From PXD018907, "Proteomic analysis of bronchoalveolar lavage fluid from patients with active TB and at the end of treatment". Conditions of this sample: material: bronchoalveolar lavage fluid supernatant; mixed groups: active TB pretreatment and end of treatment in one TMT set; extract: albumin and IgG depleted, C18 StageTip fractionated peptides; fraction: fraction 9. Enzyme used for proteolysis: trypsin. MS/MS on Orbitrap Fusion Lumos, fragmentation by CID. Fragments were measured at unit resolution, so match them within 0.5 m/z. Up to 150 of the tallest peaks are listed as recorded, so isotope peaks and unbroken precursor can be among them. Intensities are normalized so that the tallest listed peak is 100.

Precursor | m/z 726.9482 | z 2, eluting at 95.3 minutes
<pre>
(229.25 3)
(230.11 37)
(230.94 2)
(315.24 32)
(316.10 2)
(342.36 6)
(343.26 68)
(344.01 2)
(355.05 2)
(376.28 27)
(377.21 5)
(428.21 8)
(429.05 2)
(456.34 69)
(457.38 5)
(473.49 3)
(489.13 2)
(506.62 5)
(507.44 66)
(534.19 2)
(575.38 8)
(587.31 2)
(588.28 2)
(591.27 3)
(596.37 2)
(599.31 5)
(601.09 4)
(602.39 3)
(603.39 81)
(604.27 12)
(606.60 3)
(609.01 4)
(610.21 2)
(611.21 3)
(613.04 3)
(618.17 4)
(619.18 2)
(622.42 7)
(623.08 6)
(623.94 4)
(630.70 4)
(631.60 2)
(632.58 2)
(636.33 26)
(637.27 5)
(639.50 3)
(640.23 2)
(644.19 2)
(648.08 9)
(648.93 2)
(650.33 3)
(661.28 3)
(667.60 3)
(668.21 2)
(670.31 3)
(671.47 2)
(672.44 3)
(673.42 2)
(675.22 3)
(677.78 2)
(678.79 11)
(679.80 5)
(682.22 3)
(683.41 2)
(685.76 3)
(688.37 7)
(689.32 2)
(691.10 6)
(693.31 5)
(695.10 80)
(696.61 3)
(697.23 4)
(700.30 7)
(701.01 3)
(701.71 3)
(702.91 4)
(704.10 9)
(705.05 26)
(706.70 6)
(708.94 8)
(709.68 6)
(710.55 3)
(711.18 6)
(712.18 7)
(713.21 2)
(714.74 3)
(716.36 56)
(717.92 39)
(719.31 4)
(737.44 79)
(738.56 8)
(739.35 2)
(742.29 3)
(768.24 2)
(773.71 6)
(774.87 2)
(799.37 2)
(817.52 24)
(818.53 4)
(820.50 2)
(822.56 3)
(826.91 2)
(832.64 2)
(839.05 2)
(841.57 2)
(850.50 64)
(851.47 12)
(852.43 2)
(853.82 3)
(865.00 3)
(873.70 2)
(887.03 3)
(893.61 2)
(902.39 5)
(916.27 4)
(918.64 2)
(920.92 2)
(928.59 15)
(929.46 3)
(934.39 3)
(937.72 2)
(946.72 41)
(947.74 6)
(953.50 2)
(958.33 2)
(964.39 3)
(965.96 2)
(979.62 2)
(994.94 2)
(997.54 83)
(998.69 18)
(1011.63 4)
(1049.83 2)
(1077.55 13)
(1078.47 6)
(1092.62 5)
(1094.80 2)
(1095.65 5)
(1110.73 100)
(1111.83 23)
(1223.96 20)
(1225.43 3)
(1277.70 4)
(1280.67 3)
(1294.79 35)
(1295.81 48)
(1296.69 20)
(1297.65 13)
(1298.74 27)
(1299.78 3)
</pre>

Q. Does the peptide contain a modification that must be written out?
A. Affirmative: a TMT 6/10/11-plex tag on the N-terminus and a TMT 6/10/11-plex tag on K8.

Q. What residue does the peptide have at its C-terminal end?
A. The residue is lysine (K).

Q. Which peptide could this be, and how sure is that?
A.
* [TMT6plex]-ILFITEMK[TMT6plex] [almost certain, 99%]

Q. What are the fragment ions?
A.
- y_1, 376.28
- y_2, 507.44
- y_3, 636.33
- y_4, 737.44
- y_5, 850.50
- y_6, 997.54
- y_7, 1110.73
- b_1, 343.26
- b_2, 456.34
- b_3, 603.39
- b_4, 716.36
- b_5, 817.52
- b_6, 946.72
- b_7, 1077.55
- y_7-18, 1092.62
- b_6-18, 928.59
- a_1, 315.24
- a_2, 428.21
- a_3, 575.38
- prec-18(2+), 717.92
- y_1 M+1, 377.21
- b_2 M+1, 457.38
- b_3 M+1, 604.27
- y_3 M+1, 637.27
- y_4 M+1, 738.56
- b_5 M+1, 818.53
- y_5 M+1, 851.47
- b_6-18 M+1, 929.46
- b_6 M+1, 947.74
- y_6 M+1, 998.69
- b_7 M+1, 1078.47
- y_7 M+1, 1111.83

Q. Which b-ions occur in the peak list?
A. b1, b2, b3, b4, b5, b6 and b7.

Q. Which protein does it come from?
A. Serine/threonine-protein phosphatase 2A activator (PTPA, Q15257), residues 292 to 299.